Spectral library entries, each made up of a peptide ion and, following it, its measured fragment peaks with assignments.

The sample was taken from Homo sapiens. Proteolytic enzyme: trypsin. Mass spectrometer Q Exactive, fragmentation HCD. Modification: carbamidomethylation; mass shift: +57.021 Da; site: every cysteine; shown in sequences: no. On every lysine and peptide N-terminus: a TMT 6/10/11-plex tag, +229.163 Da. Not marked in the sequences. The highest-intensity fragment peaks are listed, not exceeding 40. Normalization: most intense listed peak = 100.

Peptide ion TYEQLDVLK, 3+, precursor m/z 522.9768
120.081 ... 6
136.075 ... 7 "immonium Y"
159.092 ... 10
169.133 ... 6
173.149 ... 6
175.118 ... 9
185.165 ... 3
187.108 ... 10
197.128 ... 8
229.118 ... 6 "int. LD"
230.170 ... 48 "intact tag"
248.180 ... 18
263.069 ... 3
301.058 ... 12
303.222 ... 7 "a1"
331.217 ... 23 "b1"
331.253 ... 3
359.212 ... 7
365.237 ... 3
376.275 ... 100 "y1"
434.771 ... 27
466.286 ... 9 "a2"
472.297 ... 5
475.343 ... 18
488.357 ... 5
489.359 ... 89 "y2"
494.280 ... 41 "b2"
588.427 ... 21 "y3"
595.328 ... 16 "a3"
622.334 ... 5
623.323 ... 62 "b3"
640.349 ... 14
700.407 ... 17
703.454 ... 25 "y4"
723.386 ... 13 "a4"
751.381 ... 43 "b4"
816.534 ... 4 "y5"
957.966 ... 22
962.463 ... 5 "b6-NH3"
979.493 ... 34 "b6"
How sure: high

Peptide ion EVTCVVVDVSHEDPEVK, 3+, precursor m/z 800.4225
169.097 ... 9
225.098 ... 9 "int. SH"
230.170 ... 25 "intact tag"
240.134 ... 17
311.171 ... 8
328.700 ... 17
359.213 ... 12 "b1"
364.126 ... 7 "int. HED-H2O"
364.218 ... 24
376.276 ... 29 "y1"
382.136 ... 12 "int. HED"
399.737 ... 19
409.718 ... 7
435.255 ... 10
458.281 ... 8 "b2"
459.253 ... 10
469.168 ... 9 "int. SHED"
475.345 ... 17 "y2"
514.318 ... 6
541.788 ... 6 "y7++"
559.329 ... 9 "b3"
585.355 ... 18
628.350 ... 7
656.392 ... 18
701.439 ... 100 "y4"
719.361 ... 31 "b4"
727.429 ... 16
790.432 ... 8 "a5"
798.468 ... 18
816.467 ... 18 "y5"
818.429 ... 43 "b5"
849.916 ... 7 "b13++"
850.413 ... 9 "b13++ isotope"
869.504 ... 25
917.496 ... 29 "b6"
945.512 ... 13 "y6"
1016.561 ... 9 "b7"
1131.592 ... 37 "b8"
1169.589 ... 6
1317.689 ... 7 "b10"
How sure: high

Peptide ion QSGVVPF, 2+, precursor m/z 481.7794
120.081 ... 3 "immonium F"
166.086 ... 2 "y1"
173.150 ... 2
175.119 ... 2
217.133 ... 3
230.170 ... 15 "intact tag"
248.181 ... 3
263.139 ... 100 "y2"
263.153 ... 1
330.234 ... 7 "a1"
358.229 ... 20 "b1"
376.275 ... 2
417.265 ... 3 "a2"
427.250 ... 1 "b2-H2O"
444.800 ... 2
445.260 ... 12 "b2"
472.270 ... 2
474.287 ... 6 "a3"
484.272 ... 6 "b3-H2O"
501.278 ... 4
502.282 ... 88 "b3"
556.330 ... 2
572.355 ... 2
573.356 ... 72 "a4"
600.365 ... 5
601.351 ... 100 "b4"
656.428 ... 3
672.424 ... 11 "a5"
700.419 ... 22 "b5"
How sure: high

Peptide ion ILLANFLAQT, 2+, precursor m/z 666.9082
120.066 ... 4 "y1"
120.081 ... 43 "immonium F"
157.134 ... 2
167.055 ... 2
175.119 ... 5
183.077 ... 4
186.087 ... 4 "int. AN"
200.103 ... 6 "int. AQ"
212.103 ... 6
213.087 ... 15
230.113 ... 21 "y2-H2O"
230.170 ... 11 "intact tag"
231.097 ... 13 "y2-NH3"
241.082 ... 4
248.092 ... 2
248.124 ... 4 "y2"
284.124 ... 4
301.151 ... 4 "y3-H2O"
315.259 ... 7 "a1"
322.187 ... 3
343.254 ... 20 "b1"
359.029 ... 9
363.097 ... 4
405.130 ... 4
435.271 ... 6
451.289 ... 5
456.338 ... 29 "b2"
541.429 ... 3 "a3"
569.422 ... 38 "b3"
637.330 ... 7
640.460 ... 36 "b4"
726.508 ... 10 "a5"
753.501 ... 3
754.502 ... 100 "b5"
797.362 ... 11
857.582 ... 2
873.576 ... 15 "a6"
901.571 ... 41 "b6"
910.443 ... 2
1014.657 ... 7 "b7"
How sure: high